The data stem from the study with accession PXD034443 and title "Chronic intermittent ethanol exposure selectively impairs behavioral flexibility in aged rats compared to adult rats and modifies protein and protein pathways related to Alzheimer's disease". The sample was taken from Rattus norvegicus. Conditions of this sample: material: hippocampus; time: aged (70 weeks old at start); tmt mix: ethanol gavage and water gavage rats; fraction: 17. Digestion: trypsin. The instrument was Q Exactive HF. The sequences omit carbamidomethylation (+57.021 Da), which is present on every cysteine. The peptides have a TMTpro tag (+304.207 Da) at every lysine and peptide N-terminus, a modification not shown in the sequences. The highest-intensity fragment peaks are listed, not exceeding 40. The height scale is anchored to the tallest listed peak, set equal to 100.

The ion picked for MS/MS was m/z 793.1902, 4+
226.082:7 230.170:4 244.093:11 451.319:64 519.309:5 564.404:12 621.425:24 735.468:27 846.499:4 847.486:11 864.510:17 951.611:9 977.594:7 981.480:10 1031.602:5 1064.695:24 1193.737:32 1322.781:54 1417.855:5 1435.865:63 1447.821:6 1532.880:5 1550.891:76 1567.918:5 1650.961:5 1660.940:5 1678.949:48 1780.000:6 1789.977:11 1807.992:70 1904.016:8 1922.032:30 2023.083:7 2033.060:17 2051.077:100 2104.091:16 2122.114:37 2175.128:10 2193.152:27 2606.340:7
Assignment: VDKIEELDQENEAALENGIK
How sure: confident
Molecular formula: C119[13C]21H232N28[15N]6O47
Calculated monoisotopic mass: 3168.7336 Da
Precursor error: -0.6 ppm
Cleavages seen: 18 of 19
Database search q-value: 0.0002
Protein match: Matrin-3 (Matr3, P43244)
Observed mass: 3168.732 Da
Interpreted peaks: internal DQ = 244.093, y1 = 451.319, b2 = 519.309, y2 = 564.404, y3 = 621.425, y4 = 735.468, y5-H2O = 846.499, y5-NH3 = 847.486, y5 = 864.510, b3 = 951.611, y6 = 977.594, y7-NH3 = 1031.602, b4 = 1064.695, b5 = 1193.737, b6 = 1322.781, b7-H2O = 1417.855, b7 = 1435.865, b8-H2O = 1532.880, b8 = 1550.891, a9 = 1650.961, b9-H2O = 1660.940, b9 = 1678.949, a10 = 1780.000, b10-H2O = 1789.977, b10 = 1807.992, b11-H2O = 1904.016, b11 = 1922.032, a12 = 2023.083, b12-H2O = 2033.060, b12 = 2051.077, b13-H2O = 2104.091, b13 = 2122.114, b14-H2O = 2175.128, b14 = 2193.152, b18 = 2606.340